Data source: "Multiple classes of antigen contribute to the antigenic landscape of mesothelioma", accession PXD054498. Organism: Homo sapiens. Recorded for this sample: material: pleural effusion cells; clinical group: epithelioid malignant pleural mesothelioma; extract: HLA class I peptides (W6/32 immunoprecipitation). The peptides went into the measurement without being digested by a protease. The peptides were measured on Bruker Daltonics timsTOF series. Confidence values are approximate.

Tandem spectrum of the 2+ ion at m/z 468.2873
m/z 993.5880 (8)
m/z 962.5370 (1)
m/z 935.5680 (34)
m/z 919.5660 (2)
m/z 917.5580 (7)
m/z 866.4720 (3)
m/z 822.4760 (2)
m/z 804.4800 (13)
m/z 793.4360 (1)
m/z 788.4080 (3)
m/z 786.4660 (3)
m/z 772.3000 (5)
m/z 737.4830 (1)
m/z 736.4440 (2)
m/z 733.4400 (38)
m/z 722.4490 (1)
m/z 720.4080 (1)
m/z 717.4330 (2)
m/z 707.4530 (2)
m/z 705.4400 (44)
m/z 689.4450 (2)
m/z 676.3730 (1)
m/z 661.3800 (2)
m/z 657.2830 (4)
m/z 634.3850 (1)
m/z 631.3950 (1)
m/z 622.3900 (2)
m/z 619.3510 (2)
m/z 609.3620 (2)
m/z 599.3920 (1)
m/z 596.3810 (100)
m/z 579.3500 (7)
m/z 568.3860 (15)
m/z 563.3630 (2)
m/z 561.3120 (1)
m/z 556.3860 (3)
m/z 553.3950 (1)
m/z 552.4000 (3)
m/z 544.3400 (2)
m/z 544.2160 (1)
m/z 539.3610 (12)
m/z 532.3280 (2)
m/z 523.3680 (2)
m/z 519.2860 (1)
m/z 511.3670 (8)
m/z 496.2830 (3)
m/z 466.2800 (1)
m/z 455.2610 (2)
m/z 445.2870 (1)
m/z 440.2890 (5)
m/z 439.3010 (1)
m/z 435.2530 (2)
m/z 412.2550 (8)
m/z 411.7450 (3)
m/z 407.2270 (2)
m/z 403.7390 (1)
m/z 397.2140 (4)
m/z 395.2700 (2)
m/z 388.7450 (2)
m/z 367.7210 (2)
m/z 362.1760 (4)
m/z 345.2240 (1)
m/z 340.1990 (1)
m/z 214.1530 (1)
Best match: GRILVGHAL - 0.99
Modifications: none
Formula: C42H74N14O10
Theoretical neutral mass: 934.5712 Da
Precursor error: -11.9 ppm
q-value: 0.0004
Neutral mass: 934.560 Da
Ions assigned: 340.20 -> y3, 397.21 -> y4, 496.28 -> y5, 609.36 -> y6, 722.45 -> y7, 440.29 -> b4, 539.36 -> b5, 596.38 -> b6, 733.44 -> b7, 804.48 -> b8, 579.35 -> b6-NH3, 786.47 -> b8-H2O, 511.37 -> a5, 568.39 -> a6, 705.44 -> a7, 935.57 -> p